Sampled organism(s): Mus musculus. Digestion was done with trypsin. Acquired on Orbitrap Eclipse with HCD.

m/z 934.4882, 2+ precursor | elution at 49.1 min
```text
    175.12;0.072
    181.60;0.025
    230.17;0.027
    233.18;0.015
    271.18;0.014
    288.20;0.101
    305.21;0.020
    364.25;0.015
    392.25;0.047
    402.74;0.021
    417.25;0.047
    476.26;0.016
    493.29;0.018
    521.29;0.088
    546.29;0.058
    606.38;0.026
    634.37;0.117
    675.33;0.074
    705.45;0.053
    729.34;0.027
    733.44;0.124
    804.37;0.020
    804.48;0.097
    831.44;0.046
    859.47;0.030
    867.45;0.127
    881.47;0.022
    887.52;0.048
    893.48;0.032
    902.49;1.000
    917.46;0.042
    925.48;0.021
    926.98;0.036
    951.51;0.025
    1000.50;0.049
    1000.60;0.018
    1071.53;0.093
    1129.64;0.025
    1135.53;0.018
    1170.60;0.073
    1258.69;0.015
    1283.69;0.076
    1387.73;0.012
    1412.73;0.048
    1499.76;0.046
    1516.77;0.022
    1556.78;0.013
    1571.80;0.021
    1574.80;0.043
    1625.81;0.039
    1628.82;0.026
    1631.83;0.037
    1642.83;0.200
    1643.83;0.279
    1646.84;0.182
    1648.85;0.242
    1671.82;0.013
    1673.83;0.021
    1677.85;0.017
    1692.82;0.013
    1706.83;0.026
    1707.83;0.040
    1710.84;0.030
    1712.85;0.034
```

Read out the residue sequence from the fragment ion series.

For the precursor at m/z 934.4882 in charge state 2+, the neutral mass is 1866.962 Da.

Series: y; read from: C-terminus; start: water plus a proton (19.018):
y1 175.12: +156.10 = R
y2 288.20: +113.08 = L/I
y3 417.25: +129.05 = E
y4 546.29: +129.04 = E
y5 675.33: +129.04 = E
y6 804.37: +129.04 = E
y7 917.46: +113.09 = L/I
y9 1135.53: +218.07 = possibly A + M(+15.99), or M + S (order not shown)
From the final y ion to the full peptide (MH+): 732.44 = an unassigned stretch

The b ladder begins at 1.007 (a proton) and is read from the N-terminus:
b1 392.25: +391.24 = S with the terminal +304.21
b2 521.29: +129.04 = E
b3 634.37: +113.08 = L/I
b4 733.44: +99.07 = V
b5 804.48: +71.04 = A
b6 951.51: +147.03 = M(+15.99)

We match the spectrum to (tmtpro)-SELVAM(ox)LEEEELR, calculated mass 1866.957 Da. The masses do not tell L from I, so that choice is not read from the ladders.

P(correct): 99%
Labelled peaks: {"175.12": "y1+", "271.18": "y2-NH3+", "288.20": "y2+", "305.21": "whole tag", "364.25": "a1+", "392.25": "b1+", "417.25": "y3+", "493.29": "a2+", "521.29": "b2+", "546.29": "y4+", "606.38": "a3+", "634.37": "b3+", "675.33": "y5+", "705.45": "a4+", "733.44": "b4+", "804.37": "y6+", "804.48": "b5+", "887.52": "b6-CH4SO+", "902.49": "precursor-CH4SO++", "917.46": "y7+", "925.48": "precursor-H2O++", "951.51": "b6+", "1000.50": "y8-CH4SO+", "1000.60": "b7-CH4SO+", "1071.53": "y9-CH4SO+", "1129.64": "b8-CH4SO+", "1135.53": "y9+", "1170.60": "y10-CH4SO+", "1258.69": "b9-CH4SO+", "1283.69": "y11-CH4SO+", "1387.73": "b10-CH4SO+", "1412.73": "y12-CH4SO+", "1516.77": "b11-CH4SO+"}